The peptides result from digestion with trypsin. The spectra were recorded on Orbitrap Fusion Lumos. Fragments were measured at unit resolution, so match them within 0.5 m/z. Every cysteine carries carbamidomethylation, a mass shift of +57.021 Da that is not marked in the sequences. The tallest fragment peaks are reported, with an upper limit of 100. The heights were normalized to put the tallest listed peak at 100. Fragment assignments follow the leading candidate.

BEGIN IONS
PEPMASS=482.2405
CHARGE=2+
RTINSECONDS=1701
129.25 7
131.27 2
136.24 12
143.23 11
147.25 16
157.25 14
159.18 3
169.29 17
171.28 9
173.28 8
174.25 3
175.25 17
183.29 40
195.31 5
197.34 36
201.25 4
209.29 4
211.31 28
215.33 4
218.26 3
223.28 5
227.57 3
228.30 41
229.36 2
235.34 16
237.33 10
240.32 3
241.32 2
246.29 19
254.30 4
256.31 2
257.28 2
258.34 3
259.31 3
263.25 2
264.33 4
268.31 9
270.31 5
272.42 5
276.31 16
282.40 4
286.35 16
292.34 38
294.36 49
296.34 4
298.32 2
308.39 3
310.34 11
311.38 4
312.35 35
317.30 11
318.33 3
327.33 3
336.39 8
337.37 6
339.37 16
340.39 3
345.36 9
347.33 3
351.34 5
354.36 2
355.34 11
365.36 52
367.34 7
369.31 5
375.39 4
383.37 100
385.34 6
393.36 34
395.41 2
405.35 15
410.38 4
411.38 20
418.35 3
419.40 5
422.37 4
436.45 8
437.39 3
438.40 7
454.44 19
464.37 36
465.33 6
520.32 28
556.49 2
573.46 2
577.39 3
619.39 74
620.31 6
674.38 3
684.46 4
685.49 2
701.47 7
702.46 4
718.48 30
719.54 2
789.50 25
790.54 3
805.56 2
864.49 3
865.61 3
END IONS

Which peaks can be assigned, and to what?
276.31 = y2; 405.35 = y3; 520.32 = y4; 619.39 = y5; 310.34 = y5(2+); 718.48 = y6; 246.29 = b3; 345.36 = b4; 701.47 = y6-NH3; 228.30 = b3-H2O; 327.33 = b4-H2O; 147.25 = a2; 218.26 = a3; 317.30 = a4; 157.25 = y1-H2O or b2-H2O; 175.25 = y1 or b2; 789.50 = y7 or b8; 620.31 = y5 iso1; 702.46 = y6-NH3 iso1; 719.54 = y6 iso1

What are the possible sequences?
SSAVVDETR
Chance of being right: 99%